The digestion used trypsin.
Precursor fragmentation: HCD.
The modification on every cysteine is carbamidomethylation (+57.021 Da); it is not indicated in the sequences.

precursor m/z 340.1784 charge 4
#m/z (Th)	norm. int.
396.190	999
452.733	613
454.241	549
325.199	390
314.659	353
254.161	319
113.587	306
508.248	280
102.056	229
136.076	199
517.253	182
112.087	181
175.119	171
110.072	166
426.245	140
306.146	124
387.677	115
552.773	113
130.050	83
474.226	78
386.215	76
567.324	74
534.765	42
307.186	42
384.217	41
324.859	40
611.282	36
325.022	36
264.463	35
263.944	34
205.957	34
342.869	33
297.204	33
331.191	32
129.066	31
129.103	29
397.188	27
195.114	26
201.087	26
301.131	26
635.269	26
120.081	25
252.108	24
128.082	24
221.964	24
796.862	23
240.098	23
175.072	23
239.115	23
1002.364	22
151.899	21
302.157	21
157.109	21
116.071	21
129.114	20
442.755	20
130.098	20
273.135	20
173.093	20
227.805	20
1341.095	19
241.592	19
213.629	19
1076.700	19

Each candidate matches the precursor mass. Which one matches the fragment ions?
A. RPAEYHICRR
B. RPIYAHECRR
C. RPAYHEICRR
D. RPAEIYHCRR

The answer is D. Matched b and y ions by option: 8 for A, 3 for B, 5 for C and 12 for D.

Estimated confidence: confident, 99%
What each peak is: 102.056 immonium E, 110.072 immonium H, 112.087 immonium R-17, 129.114 a1, 136.076 immonium Y, 157.109 y1-18, 173.093 int. AE-28, 175.119 y1, 201.087 int. AE, 254.161 b2, 264.463 y5(3+), 273.135 int. YH-28, 297.204 a3, 301.131 int. YH, 302.157 y6(3+), 306.146 y4-17(2+), 307.186 b3-18, 314.659 y4(2+), 325.199 b3, 387.677 y5-17(2+), 396.190 y5(2+), 426.245 a4, 452.733 y6(2+), 454.241 b4, 474.226 y3-17, 508.248 y7-18(2+), 517.253 y7(2+), 552.773 y8(2+), 567.324 b5, 611.282 y4-17